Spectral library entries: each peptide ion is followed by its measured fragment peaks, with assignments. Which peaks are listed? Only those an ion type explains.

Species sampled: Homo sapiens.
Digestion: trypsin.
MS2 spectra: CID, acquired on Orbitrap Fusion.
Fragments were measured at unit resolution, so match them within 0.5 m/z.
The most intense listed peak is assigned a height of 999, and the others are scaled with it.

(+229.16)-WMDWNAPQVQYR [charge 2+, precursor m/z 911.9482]
m_z: 388.3, rel: 40, assignment: a_1
m_z: 416.3, rel: 134, assignment: b_1
m_z: 466.3, rel: 40, assignment: y_3
m_z: 547.4, rel: 86, assignment: b_2
m_z: 565.3, rel: 48, assignment: y_4
m_z: 662.3, rel: 988, assignment: b_3
m_z: 663.4, rel: 91, assignment: b_3 isotope
m_z: 773.3, rel: 45, assignment: y_6-NH3
m_z: 790.5, rel: 342, assignment: y_6
m_z: 820.4, rel: 35, assignment: a_4
m_z: 830.1, rel: 36, assignment: b_4-H2O
m_z: 844.5, rel: 37, assignment: y_7-NH3
m_z: 848.3, rel: 93, assignment: b_4
m_z: 861.3, rel: 166, assignment: y_7
m_z: 862.4, rel: 43, assignment: y_7 isotope
m_z: 903.0, rel: 117, assignment: precursor-H2O 2+
m_z: 934.3, rel: 42, assignment: a_5
m_z: 962.2, rel: 191, assignment: b_5
m_z: 963.4, rel: 37, assignment: b_5 isotope
m_z: 975.1, rel: 104, assignment: y_8
m_z: 976.1, rel: 36, assignment: y_8 isotope
m_z: 1033.4, rel: 404, assignment: b_6
m_z: 1161.3, rel: 999, assignment: y_9
m_z: 1258.4, rel: 84, assignment: b_8
m_z: 1276.4, rel: 162, assignment: y_10
m_z: 1277.4, rel: 47, assignment: y_10 isotope
m_z: 1357.5, rel: 70, assignment: b_9
m_z: 1407.5, rel: 208, assignment: y_11
m_z: 1408.5, rel: 63, assignment: y_11 isotope
m_z: 1485.7, rel: 41, assignment: b_10
m_z: 1648.8, rel: 54, assignment: b_11
Reliability: 99%